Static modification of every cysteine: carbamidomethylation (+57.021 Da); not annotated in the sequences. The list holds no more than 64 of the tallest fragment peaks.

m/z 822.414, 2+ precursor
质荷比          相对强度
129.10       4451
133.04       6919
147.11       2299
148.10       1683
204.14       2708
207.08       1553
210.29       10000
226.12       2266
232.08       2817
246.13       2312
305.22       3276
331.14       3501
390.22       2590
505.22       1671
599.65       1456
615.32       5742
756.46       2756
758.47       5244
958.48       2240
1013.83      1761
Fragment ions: 147.11 y1 +K; 204.14 y2 +G; 390.22 y3 +W; 615.32 y5 +PQ; 958.48 y9; 331.14 b3 +VAC; 129.10 y1-H2O; 133.04 imm. C(cam)
Suggested sequence: VACLELASGQPQWGK, strong, 90%
Formula: C72H114N20O22S
Bonds covered: 6 of 14
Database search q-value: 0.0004
Source protein: Outer membrane protein assembly factor BamB (bamB, Q0K965)

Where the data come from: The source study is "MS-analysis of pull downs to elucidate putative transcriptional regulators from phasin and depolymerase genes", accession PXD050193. The analysed material came from Cupriavidus necator H16. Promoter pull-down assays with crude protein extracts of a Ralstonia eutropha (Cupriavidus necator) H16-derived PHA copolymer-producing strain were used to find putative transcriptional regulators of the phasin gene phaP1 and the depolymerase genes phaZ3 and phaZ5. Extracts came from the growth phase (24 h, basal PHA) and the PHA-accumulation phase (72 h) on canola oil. The sample: strain: Re2058/pCB113 (derived from H16); material: promoter pull-down eluate from crude protein extract; medium: mineral salts medium with canola oil and urea; treatment: promoter DNA pull-down. Enzyme used for proteolysis: trypsin. Spectra were acquired on Q Exactive HF. Note that fragments of known charge are reported as if singly charged.